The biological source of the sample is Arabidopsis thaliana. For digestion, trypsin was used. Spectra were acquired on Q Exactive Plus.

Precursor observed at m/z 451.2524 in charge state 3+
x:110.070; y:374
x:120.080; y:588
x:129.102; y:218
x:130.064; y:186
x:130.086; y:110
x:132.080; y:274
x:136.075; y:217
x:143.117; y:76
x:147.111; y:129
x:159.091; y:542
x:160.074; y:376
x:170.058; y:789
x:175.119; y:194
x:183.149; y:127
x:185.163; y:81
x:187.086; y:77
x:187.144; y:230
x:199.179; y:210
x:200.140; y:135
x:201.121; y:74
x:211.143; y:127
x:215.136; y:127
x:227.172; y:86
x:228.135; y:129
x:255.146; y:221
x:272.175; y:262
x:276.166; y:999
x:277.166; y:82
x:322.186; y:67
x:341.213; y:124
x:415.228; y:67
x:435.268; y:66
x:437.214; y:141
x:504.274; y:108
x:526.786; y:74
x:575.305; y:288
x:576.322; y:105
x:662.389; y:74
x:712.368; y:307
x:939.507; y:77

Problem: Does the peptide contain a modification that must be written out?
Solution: None.

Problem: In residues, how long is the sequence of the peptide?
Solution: 11 amino acid residues.

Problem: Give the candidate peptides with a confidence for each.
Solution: WLLNIHAIDTR
Assignment confidence: firm

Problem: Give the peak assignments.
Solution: 110.070 -> immonium H; 159.091 -> immonium W; 175.119 -> y1; 272.175 -> a2; 276.166 -> y2; 322.186 -> int(IHA); 341.213 -> int(LLN); 435.268 -> int(IHAI); 437.214 -> int(HAID); 504.274 -> y4; 526.786 -> y9++; 575.305 -> y5; 712.368 -> y6; 939.507 -> y8

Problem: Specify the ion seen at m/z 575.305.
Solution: That's y5 at m/z 575.305, in other words the last 5 residues (AIDTR), charge 1+.

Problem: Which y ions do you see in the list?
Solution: y1, y2, y4, y5, y6, y8 and y9.

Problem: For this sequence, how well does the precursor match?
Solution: The m/z calculates to 451.2542, so the error is -4.0 ppm.

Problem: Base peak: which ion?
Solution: Ion: y2. m/z: 276.166. Corresponds to the last 2 residues (TR), charge 1+.